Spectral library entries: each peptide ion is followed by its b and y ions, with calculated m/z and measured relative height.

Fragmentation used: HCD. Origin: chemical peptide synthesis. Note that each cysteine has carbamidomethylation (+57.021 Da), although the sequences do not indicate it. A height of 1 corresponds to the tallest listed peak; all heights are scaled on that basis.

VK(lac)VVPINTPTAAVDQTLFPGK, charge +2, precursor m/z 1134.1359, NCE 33
147.1128,0.04 = y1
204.1343,0.04 = y2
300.1918,1.00 = b2
301.1870,0.27 = y3
399.2602,0.75 = b3
448.2554,0.07 = y4
498.3286,0.12 = b4
624.3351,0.02 = y12 2+
662.3872,0.02 = y6
790.4457,0.05 = y7
905.4727,0.04 = y8
935.0095,0.02 = y18 2+
1075.5782,0.03 = y10
1146.6154,0.02 = y11
1344.7158,0.14 = y13
1445.7634,0.04 = y14
1559.8064,0.04 = y15
1769.9432,0.16 = y17

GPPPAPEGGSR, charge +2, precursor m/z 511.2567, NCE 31
155.0815,1.00 = b2
175.1190,0.67 = y1
252.1343,0.13 = b3
262.1510,0.05 = y2
319.1725,0.06 = y3
349.1870,0.01 = b4
376.1939,0.34 = y4
385.6932,0.02 = y8 2+
434.2196,0.40 = y9 2+
482.7460,0.02 = y10 2+
602.2892,0.18 = y6
673.3264,0.06 = y7
770.3792,0.54 = y8
867.4319,0.92 = y9

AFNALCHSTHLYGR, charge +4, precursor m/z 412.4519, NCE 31
175.1190,0.58 = y1
198.1055,0.01 = y3 2+
219.1128,0.43 = b2
232.1404,0.13 = y2
254.6475,0.02 = y4 2+
323.1770,0.17 = y5 2+
333.1557,0.06 = b3
377.5102,0.02 = y9 3+
395.2037,1.00 = y3
404.1928,0.21 = b4
415.2049,0.11 = y10 3+
417.2169,0.16 = y7 2+
438.8839,0.18 = y11 3+
476.8982,0.10 = y12 3+
485.7463,0.37 = y8 2+
508.2878,0.18 = y4
565.7617,0.56 = y9 2+
570.2562,0.01 = b10 2+
622.3036,0.42 = y10 2+
645.3467,0.06 = y5
657.8222,0.21 = y11 2+
714.8437,0.07 = y12 2+
746.3944,0.09 = y6
833.4265,0.18 = y7
970.4854,0.03 = y8
1002.4462,0.01 = b9

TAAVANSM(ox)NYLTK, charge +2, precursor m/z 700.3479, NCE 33
147.1128,0.07 = y1
173.0921,0.73 = b2
244.1292,1.00 = b3
248.1605,0.15 = y2
343.1976,0.12 = b4
361.2445,0.09 = y3
414.2347,0.03 = b5
436.7128,0.01 = y7 2+
493.7342,0.02 = y8 2+
524.3079,0.07 = y4
529.2527,0.02 = y9 2+
578.7870,0.01 = y10 2+
614.3055,0.01 = y11 2+
638.3508,0.09 = y5
785.3862,0.07 = y6
872.4182,0.19 = y7
986.4612,0.35 = y8
1057.4983,0.59 = y9
1156.5667,0.13 = y10
1227.6038,0.10 = y11
1298.6409,0.01 = y12

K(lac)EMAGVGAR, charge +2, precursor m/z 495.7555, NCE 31
175.1190,0.32 = y1
303.1775,0.21 = y3
330.1660,0.43 = b2
395.6974,0.01 = y8 2+
402.2459,0.07 = y4
408.6996,0.01 = b8 2+
459.2674,0.32 = y5
461.2065,0.21 = b3
530.3045,0.48 = y6
532.2435,0.02 = b4
589.2650,0.01 = b5
661.3450,1.00 = y7
745.3549,0.04 = b7
790.3876,0.32 = y8

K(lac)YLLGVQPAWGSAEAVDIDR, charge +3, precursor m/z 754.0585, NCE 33
175.1190,0.30 = y1
290.1459,0.07 = y2
364.1867,0.19 = b2
373.7260,0.07 = b6 2+
403.2299,0.28 = y3
437.7553,0.03 = b7 2+
477.2708,0.32 = b3
486.2816,0.05 = b8 2+
518.2569,0.19 = y4
590.3548,0.09 = b4
617.3253,0.17 = y5
647.3763,0.20 = b5
688.3624,0.28 = y6
693.8361,0.05 = y13 2+
746.4447,0.24 = b6
817.4050,0.30 = y7
874.5033,0.25 = b7
888.4421,0.24 = y8
975.4742,0.31 = y9
1032.4956,1.00 = y10
1042.5931,0.10 = b9
1218.5750,0.47 = y11
1289.6121,0.09 = y12
1386.6648,0.19 = y13

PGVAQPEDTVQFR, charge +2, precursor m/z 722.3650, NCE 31
155.0815,0.34 = b2
175.1190,0.05 = y1
254.1499,0.44 = b3
322.1874,0.03 = y2
325.1870,0.24 = b4
383.1981,0.01 = y6 2+
447.7194,0.01 = y7 2+
450.2459,0.03 = y3
453.2456,0.22 = b5
496.2458,0.06 = y8 2+
549.3143,0.02 = y4
550.2984,0.01 = b6
560.2751,0.01 = y9 2+
645.3279,0.01 = y11 2+
650.3621,0.14 = y5
673.8386,0.01 = y12 2+
679.3409,0.01 = b7
765.3890,0.05 = y6
794.3679,0.01 = b8
894.4316,0.03 = y7
895.4156,0.01 = b9
991.4843,1.00 = y8
994.4840,0.01 = b10
1119.5430,0.12 = y9
1122.5426,0.01 = b11
1190.5801,0.18 = y10
1289.6484,0.02 = y11
1346.6699,0.04 = y12